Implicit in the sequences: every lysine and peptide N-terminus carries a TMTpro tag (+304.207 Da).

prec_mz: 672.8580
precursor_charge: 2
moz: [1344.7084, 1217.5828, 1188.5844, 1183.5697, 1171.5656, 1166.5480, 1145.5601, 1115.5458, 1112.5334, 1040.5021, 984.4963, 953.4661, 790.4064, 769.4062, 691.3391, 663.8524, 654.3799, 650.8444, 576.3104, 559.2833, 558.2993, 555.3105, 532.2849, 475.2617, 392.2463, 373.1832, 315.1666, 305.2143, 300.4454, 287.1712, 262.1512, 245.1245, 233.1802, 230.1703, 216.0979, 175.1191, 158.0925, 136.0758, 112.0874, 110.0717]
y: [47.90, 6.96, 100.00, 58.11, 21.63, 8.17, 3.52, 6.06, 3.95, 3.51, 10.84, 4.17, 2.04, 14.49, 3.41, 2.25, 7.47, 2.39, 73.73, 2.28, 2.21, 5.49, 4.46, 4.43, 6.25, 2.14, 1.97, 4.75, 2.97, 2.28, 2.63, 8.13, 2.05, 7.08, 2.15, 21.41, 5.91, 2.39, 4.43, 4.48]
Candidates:
  SYVDTGGVSR (99%)
Calculated mass: 1343.7006 Da
Error: +0.6 ppm
Backbone bonds with an ion: 8 of 9
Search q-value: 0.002
Neutral mass: 1343.701 Da
Ion assignments: 175.1191: y1; 262.1512: y2; 475.2617: y5; 576.3104: y6; 691.3391: y7; 790.4064: y8; 953.4661: y9; 392.2463: b1; 555.3105: b2; 654.3799: b3; 769.4062: b4; 984.4963: b7; 158.0925: y1-NH3; 245.1245: y2-NH3; 558.2993: y6-H2O; 559.2833: y6-NH3; 663.8524: precursor-H2O^2; 1344.7084: precursor; 216.0979: internal TGG; 315.1666: internal TGGV; 112.0874: R-NH3 immonium; 136.0758: Y immonium; 305.2143: whole tag

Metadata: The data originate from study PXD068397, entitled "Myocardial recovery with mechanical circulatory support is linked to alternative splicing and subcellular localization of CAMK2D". Sampled organism(s): Homo sapiens. The study seeks molecular signatures of myocardial recovery (reverse remodeling) after left ventricular assist device support in heart failure. Paired pre- and post-LVAD myocardial samples from responders and non-responders, plus non-failing control hearts, were profiled by RNA-seq and TMT proteomics and phosphoproteomics, with follow-up in rodent cardiomyocytes and engineered heart tissues. The peptides result from digestion with trypsin. The measurements were made on Q Exactive HF-X. Charge deconvolution was applied to those fragments whose charge was readable.